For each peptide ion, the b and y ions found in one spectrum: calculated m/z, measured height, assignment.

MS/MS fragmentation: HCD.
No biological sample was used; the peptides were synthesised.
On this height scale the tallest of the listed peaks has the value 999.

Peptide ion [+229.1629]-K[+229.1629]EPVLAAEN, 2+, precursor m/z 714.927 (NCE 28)
133.061 40 y_1
262.103 40 y_2
333.140 20 y_3
404.178 20 y_4
456.800 180 b_4^2+
513.342 340 b_5^2+
517.262 30 y_5
548.860 519 b_6^2+
584.379 589 b_7^2+
587.428 50 b_1
648.900 999 b_8^2+
713.383 40 y_7
716.471 90 b_2
912.592 50 b_4
1025.676 50 b_5
1096.713 50 b_6
1167.750 40 b_7

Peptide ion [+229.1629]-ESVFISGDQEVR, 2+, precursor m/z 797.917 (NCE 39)
175.119 679 y_1
274.187 819 y_2
359.213 539 b_1
403.230 80 y_3
446.245 579 b_2
531.289 999 y_4
545.313 539 b_3
646.315 20 y_5
692.382 669 b_4
703.337 70 y_6
790.369 170 y_7
805.466 290 b_5
892.498 80 b_6
903.453 100 y_8
949.519 30 b_7
1050.521 150 y_9
1064.546 200 b_8
1149.590 60 y_10
1192.605 30 b_9
1236.622 130 y_11
1321.647 40 b_10
1420.716 30 b_11

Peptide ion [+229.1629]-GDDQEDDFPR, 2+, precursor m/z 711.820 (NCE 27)
175.119 70 y_1
272.172 110 y_2
287.192 20 b_1
402.219 160 b_2
419.240 999 y_3
517.246 360 b_3
534.267 440 y_4
645.304 30 b_4
649.294 70 y_5
774.347 70 b_5
778.337 10 y_6
889.374 360 b_6
906.395 210 y_7
1004.401 589 b_7
1021.422 60 y_8
1136.449 10 y_9
1151.469 100 b_8
1248.522 10 b_9

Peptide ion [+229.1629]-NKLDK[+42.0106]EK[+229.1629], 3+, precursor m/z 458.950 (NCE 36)
293.200 30 b_3^2+
338.216 110 y_3^2+
376.276 999 y_1
472.308 999 b_2
505.318 809 y_2
585.392 110 b_3
675.424 340 y_3
700.419 200 b_4
790.451 220 y_4
903.535 20 y_5

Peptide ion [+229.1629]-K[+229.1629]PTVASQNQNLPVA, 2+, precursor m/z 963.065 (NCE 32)
189.123 30 y_2
286.176 300 y_3
399.260 40 y_4
585.866 90 b_7^2+
587.428 320 b_1
642.887 190 b_8^2+
706.917 480 b_9^2+
763.938 999 b_10^2+
785.529 30 b_3
820.480 440 b_11^2+
869.007 10 b_12^2+
884.597 70 b_4
918.541 20 b_13^2+
955.634 70 b_5
1042.666 40 b_6
1170.725 50 b_7
1284.768 40 b_8
1412.826 20 b_9
1526.869 40 b_10
1639.953 30 b_11

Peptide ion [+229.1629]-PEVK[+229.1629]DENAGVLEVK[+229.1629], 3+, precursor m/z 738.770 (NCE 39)
376.276 999 y_1
456.266 420 b_2
456.800 70 b_4^2+
475.344 689 y_2
514.313 919 b_5^2+
555.334 190 b_3
578.834 320 b_6^2+
604.387 480 y_3
635.856 470 b_7^2+
671.374 250 b_8^2+
699.885 969 b_9^2+
717.471 549 y_4
749.419 559 b_10^2+
805.961 250 b_11^2+
816.539 100 y_5
830.488 80 y_11^2+
870.483 390 b_12^2+
873.561 260 y_6
880.022 70 y_12^2+
920.017 40 b_13^2+
944.598 120 y_7
1027.619 70 b_5
1058.641 70 y_8
1187.683 70 y_9
1302.710 60 y_10
1398.763 40 b_9
1497.831 20 b_10